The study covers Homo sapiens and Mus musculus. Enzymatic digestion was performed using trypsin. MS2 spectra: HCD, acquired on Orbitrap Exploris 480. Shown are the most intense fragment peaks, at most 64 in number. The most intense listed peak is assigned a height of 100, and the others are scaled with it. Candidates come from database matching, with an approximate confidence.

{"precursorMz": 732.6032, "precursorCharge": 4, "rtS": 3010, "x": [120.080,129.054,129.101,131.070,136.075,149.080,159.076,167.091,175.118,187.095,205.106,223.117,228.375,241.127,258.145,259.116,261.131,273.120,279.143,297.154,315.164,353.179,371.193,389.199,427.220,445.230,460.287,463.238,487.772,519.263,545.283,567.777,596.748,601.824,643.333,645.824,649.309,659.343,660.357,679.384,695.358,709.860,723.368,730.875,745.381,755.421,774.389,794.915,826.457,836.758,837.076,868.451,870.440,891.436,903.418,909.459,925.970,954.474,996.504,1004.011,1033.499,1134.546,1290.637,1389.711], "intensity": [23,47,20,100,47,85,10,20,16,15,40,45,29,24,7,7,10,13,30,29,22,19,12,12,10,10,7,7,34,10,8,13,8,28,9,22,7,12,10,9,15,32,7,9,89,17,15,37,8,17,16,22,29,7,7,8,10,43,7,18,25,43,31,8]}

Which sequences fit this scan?
TGNM[Oxidation]GSNDKVGDFVATDLDTGRPSTTVR
Reliability: 99%
Lower-ranked matches: none in contention

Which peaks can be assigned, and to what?
y1 = 175.118; y6 = 660.357; y9^2 = 487.772; y10^2 = 545.283; y11^2 = 601.824; y12^2 = 659.343; y13^2 = 709.860; y14^2 = 745.381; y15^2 = 794.915; y16^2 = 868.451; y17^2 = 925.970; y18^2 = 954.474; y19^2 = 1004.011; y24^3 = 836.758; b2 = 159.076; b3 = 273.120; b12^2 = 596.748; y6-NH3 = 643.333; STTV internal = 389.199; imm(F) = 120.080

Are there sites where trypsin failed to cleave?
1 left uncut: after K9.

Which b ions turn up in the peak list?
b2, b3 and b12.